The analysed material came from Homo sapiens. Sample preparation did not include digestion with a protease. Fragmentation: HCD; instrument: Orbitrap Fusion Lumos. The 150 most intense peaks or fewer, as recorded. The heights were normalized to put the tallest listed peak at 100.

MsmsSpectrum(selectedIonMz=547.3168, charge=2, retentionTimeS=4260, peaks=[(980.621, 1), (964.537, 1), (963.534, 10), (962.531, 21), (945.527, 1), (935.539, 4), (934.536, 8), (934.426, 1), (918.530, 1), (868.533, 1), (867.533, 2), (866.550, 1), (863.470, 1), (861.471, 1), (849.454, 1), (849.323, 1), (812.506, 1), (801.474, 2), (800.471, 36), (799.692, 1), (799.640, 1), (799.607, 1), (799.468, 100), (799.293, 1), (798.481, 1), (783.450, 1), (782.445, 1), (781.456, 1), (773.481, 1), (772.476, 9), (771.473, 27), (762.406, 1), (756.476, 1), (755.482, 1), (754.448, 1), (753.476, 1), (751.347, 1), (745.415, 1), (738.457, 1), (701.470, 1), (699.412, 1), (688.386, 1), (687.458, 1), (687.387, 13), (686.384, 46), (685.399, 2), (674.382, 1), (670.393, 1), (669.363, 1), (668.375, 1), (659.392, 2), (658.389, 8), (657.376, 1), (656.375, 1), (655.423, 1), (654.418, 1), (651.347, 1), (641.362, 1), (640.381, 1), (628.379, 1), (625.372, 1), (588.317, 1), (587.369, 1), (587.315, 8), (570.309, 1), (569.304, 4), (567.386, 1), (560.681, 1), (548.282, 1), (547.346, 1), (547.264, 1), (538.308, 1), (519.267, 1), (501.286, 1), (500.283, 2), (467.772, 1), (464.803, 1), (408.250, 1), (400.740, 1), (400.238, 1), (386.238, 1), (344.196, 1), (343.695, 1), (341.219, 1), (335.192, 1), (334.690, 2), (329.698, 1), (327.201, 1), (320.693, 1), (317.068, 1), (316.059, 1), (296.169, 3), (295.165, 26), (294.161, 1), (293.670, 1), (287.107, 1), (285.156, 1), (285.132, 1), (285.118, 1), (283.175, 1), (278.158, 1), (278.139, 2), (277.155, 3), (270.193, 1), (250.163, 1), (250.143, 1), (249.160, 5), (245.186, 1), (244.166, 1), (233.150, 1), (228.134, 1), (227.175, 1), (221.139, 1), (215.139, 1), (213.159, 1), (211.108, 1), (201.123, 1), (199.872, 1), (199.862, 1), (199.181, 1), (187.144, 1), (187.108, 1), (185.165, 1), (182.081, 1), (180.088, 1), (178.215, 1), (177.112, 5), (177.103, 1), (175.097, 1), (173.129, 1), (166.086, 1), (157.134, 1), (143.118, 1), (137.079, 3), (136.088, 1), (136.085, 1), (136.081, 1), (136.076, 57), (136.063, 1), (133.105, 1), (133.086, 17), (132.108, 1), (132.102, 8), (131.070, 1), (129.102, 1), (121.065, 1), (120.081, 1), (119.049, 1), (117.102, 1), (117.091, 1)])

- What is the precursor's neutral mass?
  1092.619 Da. Working: subtract the proton mass 1.00728 from the m/z, then multiply by 2.

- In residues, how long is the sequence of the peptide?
  A total of 9 residues.

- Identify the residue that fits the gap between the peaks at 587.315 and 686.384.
  For a gap of 99.069, the match is valine (V), with residue mass 99.068.

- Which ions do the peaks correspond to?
  132.102 -> y1, 133.105 -> y1 isotope, 136.076 -> immonium Y, 185.165 -> VL-28 internal, 187.108 -> SV internal, 187.144 -> LT-28 internal, 213.159 -> VL internal, 215.139 -> LT internal, 270.193 -> b2, 277.155 -> y2-18, 278.158 -> y2-18 isotope, 285.156 -> b5-18^2+, 294.161 -> b5^2+, 295.165 -> y2, 296.169 -> y2 isotope, 334.690 -> b6-18^2+, 335.192 -> b6-18^2+ isotope, 343.695 -> b6^2+, 344.196 -> b6^2+ isotope, 400.238 -> b7^2+, 400.740 -> b7^2+ isotope, 408.250 -> y3, 500.283 -> b4, 501.286 -> b4 isotope, 538.308 -> precursor-18^2+, 569.304 -> b5-18, 570.309 -> b5-18 isotope, 587.315 -> b5, 588.317 -> b5 isotope, 658.389 -> a6, 659.392 -> a6 isotope, 668.375 -> b6-18, 669.363 -> b6-17, 686.384 -> b6, 687.387 -> b6 isotope, 688.386 -> b6 2nd isotope, 771.473 -> a7, 772.476 -> a7 isotope, 773.481 -> a7 2nd isotope, 781.456 -> b7-18, 782.445 -> b7-17, 783.450 -> b7-17 isotope, 799.468 -> b7, 934.536 -> a8, 935.539 -> a8 isotope, 962.531 -> b8, 963.534 -> b8 isotope, 964.537 -> b8 2nd isotope

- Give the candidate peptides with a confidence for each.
  RLTESVLYL
Chance of being right: 0.99

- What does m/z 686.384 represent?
  m/z 686.384 is assigned as b6, that is, the first 6 residues (RLTESV), charge 1+.

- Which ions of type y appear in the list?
  y1, y2 and y3.

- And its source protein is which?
  ATP-binding cassette sub-family C member 6 (ABCC6, O95255), residues 419 to 427.

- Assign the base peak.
  Peak at m/z 799.468, assigned b7: the first 7 residues (RLTESVL), charge 1+.